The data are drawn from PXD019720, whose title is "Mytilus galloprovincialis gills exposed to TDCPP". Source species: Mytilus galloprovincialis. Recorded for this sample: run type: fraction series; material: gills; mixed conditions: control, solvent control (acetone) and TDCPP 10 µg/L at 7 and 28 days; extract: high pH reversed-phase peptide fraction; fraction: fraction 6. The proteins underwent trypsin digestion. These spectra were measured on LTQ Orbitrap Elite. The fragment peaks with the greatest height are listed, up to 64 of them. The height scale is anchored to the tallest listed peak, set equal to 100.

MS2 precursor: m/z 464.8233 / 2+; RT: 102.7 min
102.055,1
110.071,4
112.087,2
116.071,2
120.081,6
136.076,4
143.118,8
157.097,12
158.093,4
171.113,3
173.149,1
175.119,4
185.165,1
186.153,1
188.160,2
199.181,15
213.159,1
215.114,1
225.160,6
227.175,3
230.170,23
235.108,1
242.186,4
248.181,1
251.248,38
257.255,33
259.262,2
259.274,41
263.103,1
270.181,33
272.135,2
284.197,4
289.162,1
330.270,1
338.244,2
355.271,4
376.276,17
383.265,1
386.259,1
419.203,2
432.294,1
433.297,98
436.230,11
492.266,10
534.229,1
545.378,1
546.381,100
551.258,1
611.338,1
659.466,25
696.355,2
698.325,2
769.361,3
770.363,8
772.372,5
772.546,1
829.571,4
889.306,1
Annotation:
376.28: y1
433.30: y2
546.38: y3
659.47: y4
772.55: y5
829.57: y6
157.10: b2
270.18: b3
383.27: b4
242.19: a3
355.27: a4
143.12: internal GL-CO
171.11: internal GL
199.18: internal LI-CO
227.18: internal LI
284.20: internal GLI
230.17: tag ion
Best hit: VGLIIGK(tmt)
Est. probability: 0.99